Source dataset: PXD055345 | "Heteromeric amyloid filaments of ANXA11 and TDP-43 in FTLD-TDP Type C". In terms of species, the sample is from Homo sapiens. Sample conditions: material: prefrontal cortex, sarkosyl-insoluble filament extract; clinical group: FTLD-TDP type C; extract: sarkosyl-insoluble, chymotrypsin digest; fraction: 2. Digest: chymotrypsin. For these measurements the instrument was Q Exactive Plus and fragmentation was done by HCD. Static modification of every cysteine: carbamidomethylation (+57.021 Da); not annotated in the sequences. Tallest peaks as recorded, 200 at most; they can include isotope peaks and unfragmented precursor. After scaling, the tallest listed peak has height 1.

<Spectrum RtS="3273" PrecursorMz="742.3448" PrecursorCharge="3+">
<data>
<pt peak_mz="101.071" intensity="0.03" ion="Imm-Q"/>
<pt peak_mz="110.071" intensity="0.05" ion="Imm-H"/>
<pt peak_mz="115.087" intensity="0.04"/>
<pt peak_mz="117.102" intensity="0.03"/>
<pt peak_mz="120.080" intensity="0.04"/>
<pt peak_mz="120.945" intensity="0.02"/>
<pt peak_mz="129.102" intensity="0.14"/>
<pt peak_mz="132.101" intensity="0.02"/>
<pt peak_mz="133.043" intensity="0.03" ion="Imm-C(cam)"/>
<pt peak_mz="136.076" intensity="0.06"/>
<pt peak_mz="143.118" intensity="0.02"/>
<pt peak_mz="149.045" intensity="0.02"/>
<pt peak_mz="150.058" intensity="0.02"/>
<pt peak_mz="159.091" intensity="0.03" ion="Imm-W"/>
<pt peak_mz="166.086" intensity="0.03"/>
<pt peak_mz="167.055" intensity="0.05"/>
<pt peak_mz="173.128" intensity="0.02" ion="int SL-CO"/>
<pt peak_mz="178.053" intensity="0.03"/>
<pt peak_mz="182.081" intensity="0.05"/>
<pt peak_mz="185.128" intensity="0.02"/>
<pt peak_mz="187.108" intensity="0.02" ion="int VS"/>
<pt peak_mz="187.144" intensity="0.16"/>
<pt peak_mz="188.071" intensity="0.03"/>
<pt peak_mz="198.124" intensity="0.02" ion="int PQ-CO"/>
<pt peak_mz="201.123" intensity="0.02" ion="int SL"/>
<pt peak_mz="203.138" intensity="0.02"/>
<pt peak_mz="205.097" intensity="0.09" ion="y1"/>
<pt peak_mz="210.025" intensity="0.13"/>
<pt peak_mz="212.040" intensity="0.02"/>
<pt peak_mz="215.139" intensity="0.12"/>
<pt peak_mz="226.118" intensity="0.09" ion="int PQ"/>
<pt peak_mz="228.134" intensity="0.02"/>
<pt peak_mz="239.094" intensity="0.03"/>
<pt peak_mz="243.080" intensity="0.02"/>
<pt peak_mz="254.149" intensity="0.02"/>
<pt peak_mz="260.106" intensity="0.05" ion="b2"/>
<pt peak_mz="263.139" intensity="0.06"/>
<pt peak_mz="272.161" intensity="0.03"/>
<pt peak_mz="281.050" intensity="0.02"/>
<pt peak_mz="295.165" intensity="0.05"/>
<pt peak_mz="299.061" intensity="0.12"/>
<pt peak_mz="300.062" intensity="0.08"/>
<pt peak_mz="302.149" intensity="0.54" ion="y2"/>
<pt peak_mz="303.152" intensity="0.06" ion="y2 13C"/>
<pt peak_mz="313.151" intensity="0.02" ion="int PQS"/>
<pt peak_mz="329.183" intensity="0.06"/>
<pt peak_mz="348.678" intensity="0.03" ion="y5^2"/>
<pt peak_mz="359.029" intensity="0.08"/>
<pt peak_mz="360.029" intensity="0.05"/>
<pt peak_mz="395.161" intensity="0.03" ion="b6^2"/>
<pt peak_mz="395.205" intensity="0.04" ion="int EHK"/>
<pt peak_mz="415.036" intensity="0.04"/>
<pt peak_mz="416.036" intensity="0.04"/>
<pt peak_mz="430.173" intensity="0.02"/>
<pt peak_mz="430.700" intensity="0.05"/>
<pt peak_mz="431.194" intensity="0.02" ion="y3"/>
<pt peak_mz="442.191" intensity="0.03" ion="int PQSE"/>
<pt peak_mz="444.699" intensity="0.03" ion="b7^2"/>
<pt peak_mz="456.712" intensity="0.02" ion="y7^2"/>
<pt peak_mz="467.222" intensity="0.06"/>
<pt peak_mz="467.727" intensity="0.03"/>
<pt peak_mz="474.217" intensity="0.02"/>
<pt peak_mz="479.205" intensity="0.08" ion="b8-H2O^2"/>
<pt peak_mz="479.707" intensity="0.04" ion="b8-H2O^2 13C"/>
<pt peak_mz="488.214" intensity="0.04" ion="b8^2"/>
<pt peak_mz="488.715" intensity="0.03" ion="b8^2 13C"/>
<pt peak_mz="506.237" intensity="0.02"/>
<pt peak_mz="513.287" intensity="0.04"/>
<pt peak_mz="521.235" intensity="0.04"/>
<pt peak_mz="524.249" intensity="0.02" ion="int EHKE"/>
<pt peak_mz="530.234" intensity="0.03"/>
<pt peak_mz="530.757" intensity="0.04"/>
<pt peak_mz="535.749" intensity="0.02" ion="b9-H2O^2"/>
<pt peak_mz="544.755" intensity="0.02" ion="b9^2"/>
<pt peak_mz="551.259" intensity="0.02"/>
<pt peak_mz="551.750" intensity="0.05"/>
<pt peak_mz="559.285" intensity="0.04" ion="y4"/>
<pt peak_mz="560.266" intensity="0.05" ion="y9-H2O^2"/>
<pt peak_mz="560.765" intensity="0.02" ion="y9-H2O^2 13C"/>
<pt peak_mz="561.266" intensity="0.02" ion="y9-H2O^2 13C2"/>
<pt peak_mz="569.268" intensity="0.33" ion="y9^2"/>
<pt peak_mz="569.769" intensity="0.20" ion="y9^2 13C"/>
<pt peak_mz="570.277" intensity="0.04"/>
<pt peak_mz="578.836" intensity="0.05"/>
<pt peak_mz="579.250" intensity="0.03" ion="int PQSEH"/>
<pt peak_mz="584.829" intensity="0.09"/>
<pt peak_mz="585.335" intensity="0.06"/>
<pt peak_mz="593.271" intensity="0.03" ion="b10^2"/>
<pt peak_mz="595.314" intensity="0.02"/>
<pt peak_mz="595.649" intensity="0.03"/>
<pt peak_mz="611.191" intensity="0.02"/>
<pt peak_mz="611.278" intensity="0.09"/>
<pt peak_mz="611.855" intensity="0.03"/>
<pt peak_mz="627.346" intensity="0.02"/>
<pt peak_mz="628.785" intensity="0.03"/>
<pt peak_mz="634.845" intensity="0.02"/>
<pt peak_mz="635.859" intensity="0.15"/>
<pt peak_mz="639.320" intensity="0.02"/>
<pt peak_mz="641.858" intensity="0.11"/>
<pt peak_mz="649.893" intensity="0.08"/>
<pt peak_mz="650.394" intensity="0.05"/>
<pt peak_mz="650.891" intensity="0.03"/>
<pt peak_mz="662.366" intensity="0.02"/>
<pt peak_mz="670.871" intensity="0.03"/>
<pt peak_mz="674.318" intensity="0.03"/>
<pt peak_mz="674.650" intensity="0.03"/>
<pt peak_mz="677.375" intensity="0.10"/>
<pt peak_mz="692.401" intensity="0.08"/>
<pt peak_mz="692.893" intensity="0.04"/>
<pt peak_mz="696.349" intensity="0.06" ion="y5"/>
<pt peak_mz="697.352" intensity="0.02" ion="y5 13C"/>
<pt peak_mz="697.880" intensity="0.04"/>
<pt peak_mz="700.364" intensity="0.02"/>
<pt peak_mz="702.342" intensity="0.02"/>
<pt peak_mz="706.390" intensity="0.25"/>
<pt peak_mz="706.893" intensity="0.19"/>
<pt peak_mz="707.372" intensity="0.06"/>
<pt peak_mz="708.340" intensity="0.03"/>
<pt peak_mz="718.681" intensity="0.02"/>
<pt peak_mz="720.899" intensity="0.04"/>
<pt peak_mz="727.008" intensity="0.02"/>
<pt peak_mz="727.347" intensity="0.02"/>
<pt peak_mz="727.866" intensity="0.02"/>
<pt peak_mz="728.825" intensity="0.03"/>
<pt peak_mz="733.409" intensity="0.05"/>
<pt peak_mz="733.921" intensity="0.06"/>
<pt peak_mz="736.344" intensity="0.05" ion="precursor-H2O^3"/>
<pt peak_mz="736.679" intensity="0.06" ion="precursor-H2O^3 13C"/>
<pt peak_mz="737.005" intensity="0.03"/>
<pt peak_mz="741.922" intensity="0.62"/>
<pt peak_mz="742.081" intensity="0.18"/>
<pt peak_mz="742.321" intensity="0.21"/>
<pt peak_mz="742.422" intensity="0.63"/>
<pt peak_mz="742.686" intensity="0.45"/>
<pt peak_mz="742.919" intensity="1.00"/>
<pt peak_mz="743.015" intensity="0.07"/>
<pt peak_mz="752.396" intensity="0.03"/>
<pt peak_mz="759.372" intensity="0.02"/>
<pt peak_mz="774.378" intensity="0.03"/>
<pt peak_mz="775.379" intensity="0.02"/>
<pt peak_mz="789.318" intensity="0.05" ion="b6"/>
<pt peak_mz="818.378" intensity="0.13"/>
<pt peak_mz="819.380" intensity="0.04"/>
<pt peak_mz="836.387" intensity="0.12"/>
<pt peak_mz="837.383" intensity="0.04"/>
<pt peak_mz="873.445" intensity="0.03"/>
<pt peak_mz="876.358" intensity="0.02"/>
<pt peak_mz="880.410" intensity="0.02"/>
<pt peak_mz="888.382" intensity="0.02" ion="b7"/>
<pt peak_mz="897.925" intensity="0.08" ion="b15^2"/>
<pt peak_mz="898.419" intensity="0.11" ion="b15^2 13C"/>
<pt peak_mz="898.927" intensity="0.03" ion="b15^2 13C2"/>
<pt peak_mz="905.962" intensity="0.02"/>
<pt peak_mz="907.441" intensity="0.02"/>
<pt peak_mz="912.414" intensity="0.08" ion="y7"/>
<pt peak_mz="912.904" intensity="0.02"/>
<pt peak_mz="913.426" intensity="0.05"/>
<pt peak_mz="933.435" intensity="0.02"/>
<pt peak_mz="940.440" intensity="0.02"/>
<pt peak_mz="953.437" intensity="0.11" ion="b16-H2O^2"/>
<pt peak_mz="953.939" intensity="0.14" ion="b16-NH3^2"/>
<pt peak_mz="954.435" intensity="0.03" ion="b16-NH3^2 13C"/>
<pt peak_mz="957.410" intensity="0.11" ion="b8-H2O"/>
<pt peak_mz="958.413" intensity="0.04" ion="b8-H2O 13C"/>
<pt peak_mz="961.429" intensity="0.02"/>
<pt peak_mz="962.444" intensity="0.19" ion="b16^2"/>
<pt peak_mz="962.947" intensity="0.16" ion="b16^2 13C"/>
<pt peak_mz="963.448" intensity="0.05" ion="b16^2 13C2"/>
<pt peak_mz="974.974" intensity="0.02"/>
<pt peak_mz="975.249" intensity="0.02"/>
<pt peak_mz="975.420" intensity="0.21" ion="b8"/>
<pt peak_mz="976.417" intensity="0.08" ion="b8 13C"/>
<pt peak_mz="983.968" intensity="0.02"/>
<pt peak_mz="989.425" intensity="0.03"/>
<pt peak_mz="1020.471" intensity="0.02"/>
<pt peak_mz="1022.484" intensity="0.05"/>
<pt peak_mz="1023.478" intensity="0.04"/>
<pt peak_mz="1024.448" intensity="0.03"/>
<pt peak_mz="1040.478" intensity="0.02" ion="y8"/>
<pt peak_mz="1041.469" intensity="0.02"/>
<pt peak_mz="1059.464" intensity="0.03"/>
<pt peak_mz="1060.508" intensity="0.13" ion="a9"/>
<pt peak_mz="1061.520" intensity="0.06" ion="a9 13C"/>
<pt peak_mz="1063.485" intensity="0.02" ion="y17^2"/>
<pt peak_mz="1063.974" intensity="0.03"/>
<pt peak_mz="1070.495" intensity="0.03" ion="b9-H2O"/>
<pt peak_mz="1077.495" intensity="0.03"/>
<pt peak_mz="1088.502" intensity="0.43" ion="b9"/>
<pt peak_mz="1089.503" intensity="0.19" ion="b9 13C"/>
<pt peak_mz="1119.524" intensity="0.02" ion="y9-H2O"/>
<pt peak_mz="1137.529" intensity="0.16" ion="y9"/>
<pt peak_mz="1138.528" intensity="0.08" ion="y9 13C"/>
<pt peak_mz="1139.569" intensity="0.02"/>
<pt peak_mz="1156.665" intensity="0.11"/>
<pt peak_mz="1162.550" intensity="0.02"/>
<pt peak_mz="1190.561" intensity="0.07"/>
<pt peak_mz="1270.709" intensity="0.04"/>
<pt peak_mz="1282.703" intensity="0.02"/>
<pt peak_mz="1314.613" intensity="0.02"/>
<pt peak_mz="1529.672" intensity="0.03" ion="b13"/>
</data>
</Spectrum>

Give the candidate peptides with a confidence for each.
VCEERDVSLPQSEHKEPW [very high, 99%]

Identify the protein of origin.
Ganglioside-induced differentiation-associated protein 1-like 1 (GDAP1L1, Q96MZ0), residues 71 to 88.

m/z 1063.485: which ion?
The ion observed at m/z 1063.485 is y17^2. It represents the last 17 residues (CEERDVSLPQSEHKEPW), charge 2+.

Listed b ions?
b2, b6, b7, b8, b9, b10, b13, b15 and b16.